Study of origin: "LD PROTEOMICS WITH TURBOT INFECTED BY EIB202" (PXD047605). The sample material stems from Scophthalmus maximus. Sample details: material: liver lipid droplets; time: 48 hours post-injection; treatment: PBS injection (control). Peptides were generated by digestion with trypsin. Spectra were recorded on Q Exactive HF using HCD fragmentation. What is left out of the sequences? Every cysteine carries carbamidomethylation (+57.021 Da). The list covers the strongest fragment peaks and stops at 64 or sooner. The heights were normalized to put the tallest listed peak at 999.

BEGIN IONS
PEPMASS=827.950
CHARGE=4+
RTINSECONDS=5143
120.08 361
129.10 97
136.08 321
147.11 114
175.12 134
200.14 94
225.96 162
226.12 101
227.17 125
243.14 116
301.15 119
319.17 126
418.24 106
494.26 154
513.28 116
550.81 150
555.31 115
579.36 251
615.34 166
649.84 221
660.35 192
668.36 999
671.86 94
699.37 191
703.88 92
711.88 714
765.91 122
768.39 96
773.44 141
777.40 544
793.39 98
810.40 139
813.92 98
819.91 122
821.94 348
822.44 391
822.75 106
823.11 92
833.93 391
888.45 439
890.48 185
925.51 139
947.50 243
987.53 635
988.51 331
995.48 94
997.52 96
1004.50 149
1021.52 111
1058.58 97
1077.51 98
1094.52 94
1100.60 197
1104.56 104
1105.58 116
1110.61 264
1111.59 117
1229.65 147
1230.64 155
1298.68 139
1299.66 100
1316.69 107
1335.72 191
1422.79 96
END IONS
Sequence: RNELFLDVLESVNLLMSPQGQVLSAHVSGR
Confidence in the match: 0.90
Close rivals: nothing close
Modified residues: none
Theoretical neutral mass: 3307.7347 Da
Backbone bonds with an ion: 21 of 29
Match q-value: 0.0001
Observed mass: 3307.771 Da
Order not shown by the fragments: R1-L4, P18-Q19, G20-Q21, V22-L23, S24-A25, S28-G29
Marked peaks: y13^2+ at 668.36, y14^2+ at 711.88, b8 at 987.53, y15^2+ at 777.40, b7 at 888.45, y16^2+ at 833.93, b14^2+ 13C at 822.44, Imm-F at 120.08, b14^2+ at 821.94, y19-NH3^2+ at 988.51, y11 at 1110.61, y18^2+ at 947.50, b11-H2O^2+ at 649.84, b9 at 1100.60, b5 at 660.35, y13 at 1335.72, b12-H2O^2+ at 699.37, y17^2+ at 890.48, b10^2+ at 615.34, b8^2+ at 494.26, b9^2+ at 550.81, b10 at 1229.65, b6 at 773.44, y9 at 925.51, b23^2+ at 1298.68, y1 at 175.12, y3 at 319.17, int LL at 227.17, int SVN at 301.15, b4 at 513.28, y5 at 555.31, b11 at 1316.69, y4 at 418.24, int PQ at 226.12, b11-NH3 at 1299.66, y15-H2O^2+ at 768.39, b27^3+ at 997.52